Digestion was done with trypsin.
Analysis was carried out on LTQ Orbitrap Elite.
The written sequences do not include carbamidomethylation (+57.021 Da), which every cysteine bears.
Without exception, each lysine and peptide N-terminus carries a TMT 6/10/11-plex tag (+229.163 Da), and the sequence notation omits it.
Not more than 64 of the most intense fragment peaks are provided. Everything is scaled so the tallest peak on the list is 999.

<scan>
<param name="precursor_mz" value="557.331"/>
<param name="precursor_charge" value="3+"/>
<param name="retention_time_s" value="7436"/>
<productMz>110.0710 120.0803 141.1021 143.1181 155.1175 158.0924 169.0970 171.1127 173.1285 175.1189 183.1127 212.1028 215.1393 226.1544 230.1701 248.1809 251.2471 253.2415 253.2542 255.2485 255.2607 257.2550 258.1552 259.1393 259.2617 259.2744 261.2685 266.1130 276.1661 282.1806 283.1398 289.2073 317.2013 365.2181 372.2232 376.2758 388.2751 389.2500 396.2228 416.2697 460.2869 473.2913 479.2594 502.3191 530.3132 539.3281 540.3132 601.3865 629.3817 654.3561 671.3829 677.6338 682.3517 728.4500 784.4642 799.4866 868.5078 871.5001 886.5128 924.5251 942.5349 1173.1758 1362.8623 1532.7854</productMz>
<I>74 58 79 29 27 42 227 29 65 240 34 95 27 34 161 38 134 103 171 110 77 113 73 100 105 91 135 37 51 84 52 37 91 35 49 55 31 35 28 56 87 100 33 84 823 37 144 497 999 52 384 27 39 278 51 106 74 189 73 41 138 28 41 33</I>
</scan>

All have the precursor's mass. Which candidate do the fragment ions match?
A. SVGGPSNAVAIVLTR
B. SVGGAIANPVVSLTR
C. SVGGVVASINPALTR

SVGGVVASINPALTR, option C.

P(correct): 0.99
Annotation:
b5: 629.38
b4: 530.31
a5: 601.39
y6: 671.38
b6: 728.45
y1: 175.12
internal PA: 169.10
y8: 871.50
cleaved tag: 230.17
y5-NH3: 540.31
y9: 942.53
b7: 799.49
y2-NH3: 259.14
b3: 473.29
internal NP: 212.10
b1: 317.20
y4: 460.29
internal PAL: 282.18
a4: 502.32
internal PA-CO: 141.10
b8-H2O: 868.51
b8: 886.51
y2-H2O: 258.16
b2: 416.27
internal NPA: 283.14
y6-NH3: 654.36
y7: 784.46
y2: 276.17
y3-NH3: 372.22
y1-NH3: 158.09
y9-H2O: 924.53
a1: 289.21
y5-H2O: 539.33
y3: 389.25
a2: 388.28
internal VA-CO: 143.12
internal VA: 171.11
internal INPA: 396.22
internal LT: 215.14